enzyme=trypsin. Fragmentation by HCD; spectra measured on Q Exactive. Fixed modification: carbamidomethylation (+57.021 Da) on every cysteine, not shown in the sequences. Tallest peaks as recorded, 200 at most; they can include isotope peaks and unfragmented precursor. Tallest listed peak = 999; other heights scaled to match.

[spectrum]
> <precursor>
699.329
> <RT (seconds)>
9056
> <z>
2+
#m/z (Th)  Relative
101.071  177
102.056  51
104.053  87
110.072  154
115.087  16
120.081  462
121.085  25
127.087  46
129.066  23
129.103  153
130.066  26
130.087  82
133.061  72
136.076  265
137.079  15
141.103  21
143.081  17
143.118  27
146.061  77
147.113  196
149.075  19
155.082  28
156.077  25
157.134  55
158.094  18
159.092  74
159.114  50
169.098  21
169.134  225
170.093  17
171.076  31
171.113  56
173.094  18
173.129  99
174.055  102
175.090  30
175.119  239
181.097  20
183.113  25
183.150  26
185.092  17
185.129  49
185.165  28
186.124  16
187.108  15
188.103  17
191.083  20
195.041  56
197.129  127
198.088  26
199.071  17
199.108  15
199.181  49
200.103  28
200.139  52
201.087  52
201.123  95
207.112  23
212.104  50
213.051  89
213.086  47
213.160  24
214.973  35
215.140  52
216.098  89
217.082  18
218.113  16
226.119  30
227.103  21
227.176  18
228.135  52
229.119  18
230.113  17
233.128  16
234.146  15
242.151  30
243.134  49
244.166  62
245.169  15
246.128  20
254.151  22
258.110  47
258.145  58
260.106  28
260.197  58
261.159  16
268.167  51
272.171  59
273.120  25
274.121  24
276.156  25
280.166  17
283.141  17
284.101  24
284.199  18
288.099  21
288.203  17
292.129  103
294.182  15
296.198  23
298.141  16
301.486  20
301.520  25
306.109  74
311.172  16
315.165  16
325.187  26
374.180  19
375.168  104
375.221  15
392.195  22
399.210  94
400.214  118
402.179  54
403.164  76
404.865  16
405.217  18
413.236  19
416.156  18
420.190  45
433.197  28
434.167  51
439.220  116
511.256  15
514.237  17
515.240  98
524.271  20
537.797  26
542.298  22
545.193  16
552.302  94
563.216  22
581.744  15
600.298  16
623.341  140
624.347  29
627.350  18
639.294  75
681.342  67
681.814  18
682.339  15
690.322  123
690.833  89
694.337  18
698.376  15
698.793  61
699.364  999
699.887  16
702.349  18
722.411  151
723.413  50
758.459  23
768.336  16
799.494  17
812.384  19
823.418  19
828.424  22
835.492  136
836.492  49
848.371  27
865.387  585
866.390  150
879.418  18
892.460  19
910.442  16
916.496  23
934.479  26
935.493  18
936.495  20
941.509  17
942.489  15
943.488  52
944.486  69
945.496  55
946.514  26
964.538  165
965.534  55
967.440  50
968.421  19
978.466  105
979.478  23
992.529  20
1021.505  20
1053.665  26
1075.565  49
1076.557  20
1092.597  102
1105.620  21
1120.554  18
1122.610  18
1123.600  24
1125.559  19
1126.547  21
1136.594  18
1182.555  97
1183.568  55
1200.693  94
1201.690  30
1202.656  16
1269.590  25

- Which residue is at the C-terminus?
  Arginine (R).

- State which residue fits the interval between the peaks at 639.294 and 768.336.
  Difference 129.042, in line with glutamate (E) (residue mass 129.043).

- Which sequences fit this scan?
  * QSGFLPEAMFDR (99%)

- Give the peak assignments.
  101.071 is a1 | 102.056 is Imm-E | 104.053 is Imm-M | 120.081 is Imm-F | 121.085 is Imm-F M+1 | 158.094 is y1-NH3 | 175.119 is y1 | 188.103 is a2 | 198.088 is b2-H2O | 199.071 is b2-NH3 | 216.098 is b2 | 273.120 is b3 | 292.129 is SGF internal | 298.141 is PEA internal | 392.195 is a4 | 402.179 is b4-H2O | 403.164 is b4-NH3 | 405.217 is SGFL internal | 420.190 is b4 | 433.197 is y7²⁺ | 639.294 is y5 | 690.322 is precursor-H2O²⁺ | 768.336 is y6 | 812.384 is b8-H2O | 848.371 is y7-NH3 | 865.387 is y7 | 866.390 is y7 M+1 | 978.466 is y8 | 979.478 is y8 M+1 | 1125.559 is y9 | 1182.555 is y10 | 1183.568 is y10 M+1 | 1269.590 is y11

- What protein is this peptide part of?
  Chromodomain helicase DNA binding protein 9 (CHD9, A0A8V0ZM70, Gallus gallus), residues 2604 to 2615.

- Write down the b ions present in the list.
  b2, b3 and b4.

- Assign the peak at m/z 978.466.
  m/z: 978.466 | Ion: y8 | Description: the last 8 residues (LPEAMFDR), charge 1+

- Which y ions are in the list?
  y1, y5, y6, y7, y8, y9, y10 and y11.